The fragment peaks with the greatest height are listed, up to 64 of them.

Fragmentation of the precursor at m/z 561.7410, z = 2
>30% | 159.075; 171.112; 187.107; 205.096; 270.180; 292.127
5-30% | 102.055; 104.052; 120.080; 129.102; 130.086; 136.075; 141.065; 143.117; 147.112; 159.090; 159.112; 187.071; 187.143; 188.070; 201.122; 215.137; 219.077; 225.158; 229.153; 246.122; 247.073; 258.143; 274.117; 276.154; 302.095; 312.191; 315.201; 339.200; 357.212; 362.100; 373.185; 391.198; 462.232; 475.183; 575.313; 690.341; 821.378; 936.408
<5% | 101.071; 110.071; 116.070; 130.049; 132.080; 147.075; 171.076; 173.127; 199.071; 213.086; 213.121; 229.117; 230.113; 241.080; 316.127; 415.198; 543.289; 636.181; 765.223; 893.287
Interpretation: DADMDIWEK
Confidence: high, 99%
Other contenders: -
Modifications: none | Precursor mass error: -2.2 ppm | Matched intensity: 34% | Bonds covered: 7 of 8 | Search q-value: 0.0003 | Species: Blautia producta | Precursor neutral mass: 1121.467 Da | Residues whose order the peaks leave open: D1-A2
Peak annotations: {"147.112": "y1", "276.154": "y2", "462.232": "y3", "575.313": "y4", "690.341": "y5", "821.378": "y6", "936.408": "y7", "187.071": "b2", "302.095": "b3", "129.102": "y1-H2O", "130.086": "y1-NH3", "258.143": "y2-H2O", "159.075": "a2", "362.100": "int. DMD", "415.198": "int. DIW", "475.183": "int. DMDI", "102.055": "Imm-E", "104.052": "Imm-M", "159.090": "Imm-W"}

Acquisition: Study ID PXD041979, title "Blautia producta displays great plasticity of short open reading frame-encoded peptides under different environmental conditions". Organism of origin: Blautia producta ATCC 27340 = DSM 2950. Protease: trypsin. Frag. method: HCD.